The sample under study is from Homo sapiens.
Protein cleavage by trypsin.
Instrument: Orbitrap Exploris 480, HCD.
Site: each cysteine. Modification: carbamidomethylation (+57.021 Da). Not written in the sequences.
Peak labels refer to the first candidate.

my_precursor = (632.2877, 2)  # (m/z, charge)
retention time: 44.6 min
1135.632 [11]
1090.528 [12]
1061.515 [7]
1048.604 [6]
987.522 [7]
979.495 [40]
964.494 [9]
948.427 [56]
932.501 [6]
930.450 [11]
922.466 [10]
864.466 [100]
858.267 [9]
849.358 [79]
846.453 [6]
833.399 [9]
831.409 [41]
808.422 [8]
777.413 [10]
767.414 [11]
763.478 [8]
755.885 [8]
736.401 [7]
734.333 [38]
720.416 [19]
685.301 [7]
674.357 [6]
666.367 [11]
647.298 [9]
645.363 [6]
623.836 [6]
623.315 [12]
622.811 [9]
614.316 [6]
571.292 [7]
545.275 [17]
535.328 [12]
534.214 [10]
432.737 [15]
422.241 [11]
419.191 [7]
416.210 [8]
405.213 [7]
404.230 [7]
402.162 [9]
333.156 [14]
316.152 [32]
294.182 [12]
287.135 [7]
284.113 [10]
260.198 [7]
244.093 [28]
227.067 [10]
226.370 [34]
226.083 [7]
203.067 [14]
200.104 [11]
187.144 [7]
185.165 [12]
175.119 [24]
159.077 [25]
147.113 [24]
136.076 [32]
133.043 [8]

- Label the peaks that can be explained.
  175.119 -> y1 +R | 419.191 -> y3 +ED | 534.214 -> y4 +D | 647.298 -> y5 +L | 734.333 -> y6 +S | 849.358 -> y7 +D | 948.427 -> y8 +V | 1061.515 -> y9 +I | 203.067 -> b2 +SD | 316.152 -> b3 +I | 402.162 -> y3-NH3

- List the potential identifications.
  SDIVDSLDEDR
Estimated probability: 99%
Next best: none close

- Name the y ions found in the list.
  y1, y3, y4, y5, y6, y7, y8 and y9.

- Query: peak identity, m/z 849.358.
  Peak at m/z 849.358, assigned y7: the last 7 residues (DSLDEDR), charge 1+.

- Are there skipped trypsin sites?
  It has none.